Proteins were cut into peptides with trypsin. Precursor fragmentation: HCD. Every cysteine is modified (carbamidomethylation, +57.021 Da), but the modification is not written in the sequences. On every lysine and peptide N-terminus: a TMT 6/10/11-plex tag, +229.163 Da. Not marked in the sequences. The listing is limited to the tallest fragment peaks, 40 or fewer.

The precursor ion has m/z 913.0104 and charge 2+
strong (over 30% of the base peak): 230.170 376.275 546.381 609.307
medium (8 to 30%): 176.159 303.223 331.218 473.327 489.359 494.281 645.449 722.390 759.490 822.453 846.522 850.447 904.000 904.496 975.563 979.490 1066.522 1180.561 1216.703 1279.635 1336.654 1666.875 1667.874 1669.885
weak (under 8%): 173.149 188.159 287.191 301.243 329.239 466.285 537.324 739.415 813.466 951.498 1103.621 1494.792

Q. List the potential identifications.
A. TYDLQESNVGLK [0.99]

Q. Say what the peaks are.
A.
tag ion 230.170
a1 303.223
b1 331.218
y1 376.275
a2 466.285
y2 489.359
b2 494.281
y3 546.381
b3 609.307
y4 645.449
b4 722.390
y5 759.490
a5 822.453
y6 846.522
b5 850.447
precursor-H2O^2+ 904.000
precursor-NH3^2+ 904.496
a6 951.498
y7 975.563
b6 979.490
b7 1066.522
y8 1103.621
b8 1180.561
y9 1216.703
b9 1279.635
b10 1336.654
y11 1494.792